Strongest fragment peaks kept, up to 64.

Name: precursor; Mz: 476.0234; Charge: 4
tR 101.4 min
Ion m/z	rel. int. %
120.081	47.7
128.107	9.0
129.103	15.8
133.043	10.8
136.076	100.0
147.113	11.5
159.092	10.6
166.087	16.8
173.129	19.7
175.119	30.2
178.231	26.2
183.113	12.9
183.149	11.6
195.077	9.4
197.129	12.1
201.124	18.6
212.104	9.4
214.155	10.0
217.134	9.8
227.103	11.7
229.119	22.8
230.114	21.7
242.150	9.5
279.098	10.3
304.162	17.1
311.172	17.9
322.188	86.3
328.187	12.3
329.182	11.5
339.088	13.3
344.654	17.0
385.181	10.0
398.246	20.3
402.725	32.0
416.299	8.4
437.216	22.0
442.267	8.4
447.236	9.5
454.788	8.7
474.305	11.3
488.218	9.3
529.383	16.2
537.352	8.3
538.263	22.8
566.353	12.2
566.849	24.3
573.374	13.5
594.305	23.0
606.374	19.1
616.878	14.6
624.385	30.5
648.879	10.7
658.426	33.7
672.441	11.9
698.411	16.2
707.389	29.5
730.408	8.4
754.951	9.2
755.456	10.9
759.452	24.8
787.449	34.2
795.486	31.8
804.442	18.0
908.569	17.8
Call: VTQLYM[+15.9949]QLLHEIIRK 99%
Molecular formula: C86H145N23O23S
Calculated mass: 1900.0604 Da
Mass error: +2.1 ppm
Explained intensity: 36%
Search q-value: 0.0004
Residues the ladder does not order: V1-T2, M6-L8, I13-R14
Marked peaks:
y_1-H2O: 129.103
immonium Y: 136.076
y_1: 147.113
a_2: 173.129
b_2-H2O: 183.113
b_2: 201.124
b_3-H2O: 311.172
b_3: 329.182
y_6 2+: 398.246
y_3: 416.299
b_4: 442.267
y_7 2+: 454.788
y_4: 529.383
y_9-H2O 2+: 566.353
y_9-NH3 2+: 566.849
y_10-CH4SO 2+: 616.878
y_10 2+: 648.879
y_5: 658.426
y_11-CH4SO 2+: 698.411
y_11 2+: 730.408
y_6: 795.486
y_7: 908.569

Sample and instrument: organism=Homo sapiens. Recorded for this sample: material: nucleus pulposus; clinical group: adolescent idiopathic scoliosis (young, non-degenerated); treatment: ex vivo explant culture with heavy arginine and lysine in hypoxia (1% oxygen); time: 7 days; medium: arginine- and lysine-free alpha-MEM with 10% dialysed FBS, Arg6 and Lys4. enzyme=trypsin. Instrument used: Orbitrap Fusion Lumos. Fragmentation used: HCD.